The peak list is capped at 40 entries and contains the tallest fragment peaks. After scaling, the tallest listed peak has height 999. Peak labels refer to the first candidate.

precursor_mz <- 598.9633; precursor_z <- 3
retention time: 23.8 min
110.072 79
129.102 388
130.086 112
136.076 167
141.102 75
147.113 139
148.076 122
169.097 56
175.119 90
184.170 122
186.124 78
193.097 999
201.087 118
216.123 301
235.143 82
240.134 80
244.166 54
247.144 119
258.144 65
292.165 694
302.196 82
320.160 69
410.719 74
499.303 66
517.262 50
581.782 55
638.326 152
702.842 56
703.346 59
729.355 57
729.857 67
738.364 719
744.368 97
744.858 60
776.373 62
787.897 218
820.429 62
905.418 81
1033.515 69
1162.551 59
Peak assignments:
* 147.113 = y1
* 776.373 = y6
* 905.418 = y7
* 1033.515 = y8
* 517.262 = y8^2+
* 1162.551 = y9
* 581.782 = y9^2+
* 638.326 = y10^2+
* 702.842 = y11^2+
* 738.364 = y12^2+
* 787.897 = y13^2+
* 320.160 = b2
* 703.346 = b11^2+
* 129.102 = y1-H2O
* 130.086 = y1-NH3
* 258.144 = y2-H2O
* 729.355 = y12-H2O^2+
* 729.857 = y12-NH3^2+
* 193.097 = a1
* 292.165 = a2
* 201.087 = AE internal
* 136.076 = immonium Y
Best hit: [Carbamidomethyl]-YVAEIEKEKEENEK
Estimated probability: 0.80
Close rivals: other (0.20)
Measured neutral mass: 1793.868 Da

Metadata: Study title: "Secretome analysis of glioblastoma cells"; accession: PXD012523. The sample analysed here came from Homo sapiens. enzyme=trypsin. Tandem mass spectra were obtained on Q Exactive by means of HCD fragmentation.